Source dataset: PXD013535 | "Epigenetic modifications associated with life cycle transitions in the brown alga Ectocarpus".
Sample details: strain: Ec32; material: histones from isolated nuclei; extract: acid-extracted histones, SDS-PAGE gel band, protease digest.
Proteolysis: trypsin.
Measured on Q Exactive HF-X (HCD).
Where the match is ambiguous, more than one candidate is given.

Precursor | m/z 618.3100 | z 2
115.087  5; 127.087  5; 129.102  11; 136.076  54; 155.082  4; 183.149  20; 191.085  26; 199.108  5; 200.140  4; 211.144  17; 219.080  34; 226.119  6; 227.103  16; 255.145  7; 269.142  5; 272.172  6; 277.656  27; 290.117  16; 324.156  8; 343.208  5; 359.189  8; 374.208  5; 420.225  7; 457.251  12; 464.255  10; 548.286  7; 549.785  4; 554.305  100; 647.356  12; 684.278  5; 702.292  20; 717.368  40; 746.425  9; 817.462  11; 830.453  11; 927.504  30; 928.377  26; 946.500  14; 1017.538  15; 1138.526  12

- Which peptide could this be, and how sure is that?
  M(+15.99)AAEAVVQC(+57.02)IK
Chance of being right: 99%

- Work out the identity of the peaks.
  420.225 [y3]; 548.286 [y4]; 647.356 [y5]; 746.425 [y6]; 817.462 [y7]; 946.500 [y8]; 1017.538 [y9]; 219.080 [b2]; 290.117 [b3]; 129.102 [y1-H2O]; 155.082 [b2-CH4SO]; 226.119 [b3-CH4SO]; 191.085 [a2]
Probable co-eluting peptide: AKEDEEPEPLYPNAPR, charge 3, m/z 618.97; its peaks: 200.140 [b2]; 272.172 [y2]; 343.208 [y3]; 457.251 [y4]; 554.305 [y5]; 702.292 [b6]; 717.368 [y6]; 830.453 [y7]; 927.504 [y8]; 1138.526 [b10]